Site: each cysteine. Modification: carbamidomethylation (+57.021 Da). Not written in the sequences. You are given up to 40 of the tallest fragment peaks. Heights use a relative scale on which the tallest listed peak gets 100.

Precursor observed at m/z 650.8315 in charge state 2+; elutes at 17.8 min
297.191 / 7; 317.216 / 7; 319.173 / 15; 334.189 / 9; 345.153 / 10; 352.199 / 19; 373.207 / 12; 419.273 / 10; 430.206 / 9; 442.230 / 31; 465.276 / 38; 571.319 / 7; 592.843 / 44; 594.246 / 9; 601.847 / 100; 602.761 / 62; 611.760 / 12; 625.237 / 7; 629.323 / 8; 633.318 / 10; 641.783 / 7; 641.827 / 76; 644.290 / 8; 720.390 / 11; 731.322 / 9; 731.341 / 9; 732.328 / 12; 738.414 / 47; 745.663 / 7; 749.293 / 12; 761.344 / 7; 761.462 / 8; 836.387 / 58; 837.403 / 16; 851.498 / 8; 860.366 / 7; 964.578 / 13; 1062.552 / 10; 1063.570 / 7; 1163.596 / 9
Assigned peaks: y3 +PEK at 373.207; y7 at 836.387; y9 +II at 1062.552; y10 +T at 1163.596; b3 +HTI at 352.199; b4 +I at 465.276; b7 +PAK at 761.462; y4-H3PO4 at 442.230; y7-H3PO4 at 738.414; y8-H3PO4 at 851.498; y9-H3PO4 at 964.578; b3-H2O at 334.189; parent-H3PO4++ at 601.847; parent-H2O++ at 641.827; int PAK at 297.191
Proposed sequence: HTIIPAKS[Phospho]PEK (prob. 0.99)
PTMs: phosphorylation on S8
Formula: C55H94N15O19P
Monoisotopic mass: 1299.6588 Da
Intensity explained: 58%
Bond coverage: 6 of 10
Source protein: Myoferlin (MYOF, Q9NZM1)
Location: 1908-1918
Protein's organism: Homo sapiens
Stretches of unproven order: P5-K7, P9-K11

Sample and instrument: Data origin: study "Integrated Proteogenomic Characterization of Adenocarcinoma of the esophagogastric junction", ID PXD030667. The sample was prepared from Homo sapiens. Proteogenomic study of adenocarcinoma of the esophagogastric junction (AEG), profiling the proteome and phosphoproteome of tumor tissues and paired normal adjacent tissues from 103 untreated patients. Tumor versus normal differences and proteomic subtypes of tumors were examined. Digestion was done with trypsin. MS instrument: autoflex.